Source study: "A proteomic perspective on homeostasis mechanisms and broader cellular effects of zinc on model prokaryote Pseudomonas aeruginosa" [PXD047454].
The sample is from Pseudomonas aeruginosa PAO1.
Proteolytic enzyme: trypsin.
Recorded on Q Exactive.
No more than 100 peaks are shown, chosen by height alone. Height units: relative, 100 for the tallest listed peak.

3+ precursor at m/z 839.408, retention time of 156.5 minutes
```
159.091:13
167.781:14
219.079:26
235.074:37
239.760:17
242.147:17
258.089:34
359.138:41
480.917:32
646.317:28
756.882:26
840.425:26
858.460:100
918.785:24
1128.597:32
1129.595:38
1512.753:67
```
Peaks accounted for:
| m/z | ion |
|---|---|
| 858.460 | y8 |
| 1128.597 | y11 +GNV |
| 1512.753 | y15 |
| 756.882 | y15++ |
| 235.074 | b2 +SM(+15.99) |
| 646.317 | b7 |
| 258.089 | internal PC(+57.02) |
| 359.138 | internal PC(+57.02)T |
| 1129.595 | y11 M+1 |
Peptide candidates:
1. SM(+15.99)IAAGVPC(+57.02)TPGTEGNVADLAEALR [0.60]
Precursor neutral mass: 2515.202 Da